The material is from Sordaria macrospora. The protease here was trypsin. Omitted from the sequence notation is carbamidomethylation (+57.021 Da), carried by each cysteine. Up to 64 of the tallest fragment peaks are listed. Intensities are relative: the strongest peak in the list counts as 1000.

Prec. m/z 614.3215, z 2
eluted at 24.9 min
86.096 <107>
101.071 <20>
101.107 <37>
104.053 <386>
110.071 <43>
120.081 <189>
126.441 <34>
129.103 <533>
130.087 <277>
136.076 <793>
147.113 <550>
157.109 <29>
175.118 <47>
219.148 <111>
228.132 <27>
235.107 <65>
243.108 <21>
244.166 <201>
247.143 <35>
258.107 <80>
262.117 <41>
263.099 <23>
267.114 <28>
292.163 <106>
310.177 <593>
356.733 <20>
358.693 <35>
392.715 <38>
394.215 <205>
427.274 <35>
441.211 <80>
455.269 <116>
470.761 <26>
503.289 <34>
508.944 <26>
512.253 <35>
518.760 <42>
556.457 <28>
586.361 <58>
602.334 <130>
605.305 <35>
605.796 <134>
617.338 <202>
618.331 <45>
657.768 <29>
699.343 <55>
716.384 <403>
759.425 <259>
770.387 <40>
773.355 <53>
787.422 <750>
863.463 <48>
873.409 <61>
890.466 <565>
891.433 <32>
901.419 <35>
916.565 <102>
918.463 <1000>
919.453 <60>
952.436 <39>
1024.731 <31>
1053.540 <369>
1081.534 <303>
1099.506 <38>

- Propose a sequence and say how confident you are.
  RGQIFNAMYK (confidence 0.99)

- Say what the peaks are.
  m/z 86.096: L/I immonium
m/z 101.071: Q immonium
m/z 101.107: K immonium
m/z 104.053: M immonium
m/z 120.081: F immonium
m/z 129.103: y1-H2O
m/z 130.087: y1-NH3
m/z 136.076: Y immonium
m/z 147.113: y1
m/z 262.117: int(FN)
m/z 292.163: y2-H2O
m/z 310.177: y2
m/z 358.693: b6^2
m/z 394.215: b7^2
m/z 427.274: a4
m/z 441.211: y3
m/z 455.269: b4
m/z 512.253: y4
m/z 602.334: b5
m/z 605.305: parent-H2O^2
m/z 605.796: parent-NH3^2
m/z 699.343: b6-NH3
m/z 716.384: b6
m/z 759.425: a7
m/z 770.387: b7-NH3
m/z 773.355: y6
m/z 787.422: b7
m/z 890.466: a8
m/z 901.419: b8-NH3
m/z 918.463: b8
m/z 1081.534: b9